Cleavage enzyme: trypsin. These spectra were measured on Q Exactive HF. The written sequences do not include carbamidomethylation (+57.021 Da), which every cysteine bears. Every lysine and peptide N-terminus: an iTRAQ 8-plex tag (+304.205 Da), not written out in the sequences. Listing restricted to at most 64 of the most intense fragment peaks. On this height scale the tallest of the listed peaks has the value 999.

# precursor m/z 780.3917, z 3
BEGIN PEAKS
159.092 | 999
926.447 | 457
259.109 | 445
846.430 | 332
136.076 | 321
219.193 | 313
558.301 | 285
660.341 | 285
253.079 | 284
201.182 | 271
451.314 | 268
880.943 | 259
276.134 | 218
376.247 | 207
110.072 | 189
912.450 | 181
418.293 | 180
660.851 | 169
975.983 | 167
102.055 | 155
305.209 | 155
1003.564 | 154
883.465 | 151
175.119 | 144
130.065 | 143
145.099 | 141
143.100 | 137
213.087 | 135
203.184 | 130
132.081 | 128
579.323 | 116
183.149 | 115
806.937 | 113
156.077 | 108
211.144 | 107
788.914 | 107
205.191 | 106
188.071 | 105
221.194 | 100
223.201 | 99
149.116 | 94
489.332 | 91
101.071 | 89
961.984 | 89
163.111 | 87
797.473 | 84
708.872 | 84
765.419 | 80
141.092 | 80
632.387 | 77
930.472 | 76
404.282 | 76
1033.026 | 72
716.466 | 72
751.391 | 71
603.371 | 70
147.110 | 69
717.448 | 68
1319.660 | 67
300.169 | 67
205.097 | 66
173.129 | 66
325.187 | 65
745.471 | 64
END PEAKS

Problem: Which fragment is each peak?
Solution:
imm. W 159.092
b(13)^2+ 926.447
b(12)^2+ 846.430
y(2) 276.134
b(1) 376.247
b(14)^2+ 975.983
imm. E 102.055
b(11)^2+ 788.914
b(2) 489.332
imm. Q 101.071
b(4) 717.448

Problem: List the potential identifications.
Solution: ALVEDRPQSFEDCVLWA
Estimated probability: 99%

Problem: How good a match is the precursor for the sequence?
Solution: The computed m/z is 780.3930; the error is therefore -1.6 ppm.

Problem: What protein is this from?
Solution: E1 ubiquitin-activating enzyme (C7M84_022108, A0A423U7J2), residues 652 to 668.

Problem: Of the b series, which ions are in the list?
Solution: b1, b2, b4, b11, b12, b13 and b14.

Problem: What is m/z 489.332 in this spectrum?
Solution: Peak at m/z 489.332, assigned b(2): the first 2 residues (AL), charge 1+.